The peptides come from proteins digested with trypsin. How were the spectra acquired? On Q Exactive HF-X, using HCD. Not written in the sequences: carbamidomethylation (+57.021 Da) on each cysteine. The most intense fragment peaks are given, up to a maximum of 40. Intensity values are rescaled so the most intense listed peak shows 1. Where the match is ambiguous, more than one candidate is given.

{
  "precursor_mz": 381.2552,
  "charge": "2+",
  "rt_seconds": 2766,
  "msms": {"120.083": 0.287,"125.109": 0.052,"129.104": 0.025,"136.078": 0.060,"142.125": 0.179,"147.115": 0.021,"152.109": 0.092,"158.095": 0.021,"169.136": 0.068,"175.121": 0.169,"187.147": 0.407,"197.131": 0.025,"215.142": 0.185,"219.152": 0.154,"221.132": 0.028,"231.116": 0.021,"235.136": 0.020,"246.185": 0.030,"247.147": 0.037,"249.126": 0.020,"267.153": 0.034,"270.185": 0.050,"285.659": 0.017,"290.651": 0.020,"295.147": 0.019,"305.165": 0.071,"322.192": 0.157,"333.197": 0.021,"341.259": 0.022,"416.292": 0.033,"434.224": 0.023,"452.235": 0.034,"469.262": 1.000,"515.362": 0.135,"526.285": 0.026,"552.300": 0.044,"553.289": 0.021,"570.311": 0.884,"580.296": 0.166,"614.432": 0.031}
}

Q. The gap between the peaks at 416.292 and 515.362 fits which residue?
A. Subtraction gives 99.070, which matches the residue mass of valine (V) (99.068).

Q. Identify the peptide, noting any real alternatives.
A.
* FVVGLVK (99%)

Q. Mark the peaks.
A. 147.12 = y1 +K, 246.19 = y2 +V, 416.29 = y4 +GL, 515.36 = y5 +V, 614.43 = y6 +V, 247.15 = b2 +FV, 129.10 = y1-H2O, 341.26 = y3-H2O, 219.15 = a2, 120.08 = immonium F

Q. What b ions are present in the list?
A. b2.

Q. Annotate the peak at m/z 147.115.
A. The identity of the m/z 147.115 peak is y1: the last residue (K), charge 1+.